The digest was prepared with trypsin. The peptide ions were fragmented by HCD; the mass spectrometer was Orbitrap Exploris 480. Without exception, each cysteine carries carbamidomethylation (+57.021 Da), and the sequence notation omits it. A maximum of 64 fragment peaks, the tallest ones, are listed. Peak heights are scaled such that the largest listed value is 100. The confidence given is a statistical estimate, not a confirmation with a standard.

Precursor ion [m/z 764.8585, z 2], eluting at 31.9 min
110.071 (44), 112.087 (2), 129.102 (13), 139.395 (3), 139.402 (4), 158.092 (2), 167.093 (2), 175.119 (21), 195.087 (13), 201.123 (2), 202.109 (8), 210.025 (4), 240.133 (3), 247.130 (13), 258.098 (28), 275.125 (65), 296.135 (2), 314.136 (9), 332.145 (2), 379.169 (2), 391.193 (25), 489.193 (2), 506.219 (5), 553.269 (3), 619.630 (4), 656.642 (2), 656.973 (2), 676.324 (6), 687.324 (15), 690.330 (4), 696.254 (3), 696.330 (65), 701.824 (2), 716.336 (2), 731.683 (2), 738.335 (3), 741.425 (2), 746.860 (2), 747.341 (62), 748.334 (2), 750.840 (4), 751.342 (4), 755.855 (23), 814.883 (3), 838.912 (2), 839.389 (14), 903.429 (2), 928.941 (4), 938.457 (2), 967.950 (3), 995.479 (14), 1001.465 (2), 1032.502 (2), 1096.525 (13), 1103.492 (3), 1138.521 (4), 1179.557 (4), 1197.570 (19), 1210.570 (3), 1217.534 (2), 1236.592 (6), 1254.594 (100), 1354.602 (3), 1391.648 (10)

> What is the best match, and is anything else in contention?
HHGTTGVYGIDTDR
Confidence: high

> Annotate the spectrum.
y1 at 175.119, y3 at 391.193, y4 at 506.219, y6 at 676.324, y7 at 839.389, y8 at 938.457, y9 at 995.479, y10 at 1096.525, y11 at 1197.570, y12 at 1254.594, y13 at 1391.648, y13++ at 696.330, b2 at 275.125, b3 at 332.145, b7 at 690.330, b11 at 1138.521, b13 at 1354.602, y1-NH3 at 158.092, y4-NH3 at 489.193, y11-H2O at 1179.557, y12-H2O at 1236.592, y13-H2O++ at 687.324, b3-H2O at 314.136, a2 at 247.130, precursor-H2O++ at 755.855, internal-HG-CO at 167.093, internal-HG at 195.087, internal-HGT at 296.135, immonium H at 110.071, immonium R-NH3 at 112.087